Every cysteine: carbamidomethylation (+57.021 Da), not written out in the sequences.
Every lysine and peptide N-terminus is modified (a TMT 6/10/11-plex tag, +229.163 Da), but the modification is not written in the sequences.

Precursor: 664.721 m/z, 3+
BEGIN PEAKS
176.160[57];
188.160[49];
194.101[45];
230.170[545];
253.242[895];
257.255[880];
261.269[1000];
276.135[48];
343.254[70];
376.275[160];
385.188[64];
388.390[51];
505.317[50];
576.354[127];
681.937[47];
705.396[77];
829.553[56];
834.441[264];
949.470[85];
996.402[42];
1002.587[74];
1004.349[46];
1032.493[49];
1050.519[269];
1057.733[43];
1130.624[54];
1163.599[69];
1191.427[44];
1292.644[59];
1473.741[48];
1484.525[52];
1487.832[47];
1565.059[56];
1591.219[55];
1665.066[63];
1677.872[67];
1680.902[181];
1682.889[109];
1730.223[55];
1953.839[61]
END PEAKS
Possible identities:
1. IKEITDEEAEK [0.99]
Formula: C79[13C]12H153N16[15N]3O29; Calculated mass: 1991.1395 Da; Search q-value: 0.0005; Protein's organism: Mytilus galloprovincialis
Annotated peaks:
BEGIN PEAKS
176.160[57] <n/a>;
188.160[49] <n/a>;
194.101[45] <n/a>;
230.170[545] <cleaved tag>;
253.242[895] <n/a>;
257.255[880] <n/a>;
261.269[1000] <n/a>;
276.135[48] <n/a>;
343.254[70] <b1>;
376.275[160] <y1>;
385.188[64] <n/a>;
388.390[51] <n/a>;
505.317[50] <y2>;
576.354[127] <y3>;
681.937[47] <n/a>;
705.396[77] <y4>;
829.553[56] <b3>;
834.441[264] <y5>;
949.470[85] <y6>;
996.402[42] <n/a>;
1002.587[74] <n/a>;
1004.349[46] <n/a>;
1032.493[49] <n/a>;
1050.519[269] <y7>;
1057.733[43] <n/a>;
1130.624[54] <n/a>;
1163.599[69] <y8>;
1191.427[44] <n/a>;
1292.644[59] <y9>;
1473.741[48] <n/a>;
1484.525[52] <n/a>;
1487.832[47] <b9>;
1565.059[56] <n/a>;
1591.219[55] <n/a>;
1665.066[63] <n/a>;
1677.872[67] <n/a>;
1680.902[181] <n/a>;
1682.889[109] <n/a>;
1730.223[55] <n/a>;
1953.839[61] <n/a>
END PEAKS

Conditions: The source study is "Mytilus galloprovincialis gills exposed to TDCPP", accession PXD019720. Sample origin: Mytilus galloprovincialis. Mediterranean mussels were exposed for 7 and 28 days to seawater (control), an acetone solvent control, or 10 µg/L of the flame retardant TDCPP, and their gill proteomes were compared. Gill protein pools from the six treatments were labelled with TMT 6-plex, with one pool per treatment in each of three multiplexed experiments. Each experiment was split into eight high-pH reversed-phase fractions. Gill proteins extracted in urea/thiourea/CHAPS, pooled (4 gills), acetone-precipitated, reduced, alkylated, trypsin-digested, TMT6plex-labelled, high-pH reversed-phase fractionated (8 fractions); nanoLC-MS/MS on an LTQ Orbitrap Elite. The sample: run type: fraction series; material: gills; mixed conditions: control, solvent control (acetone) and TDCPP 10 µg/L at 7 and 28 days; extract: high pH reversed-phase peptide fraction; fraction: fraction 3. Peptides were produced with trypsin as the protease. The instrument was LTQ Orbitrap Elite.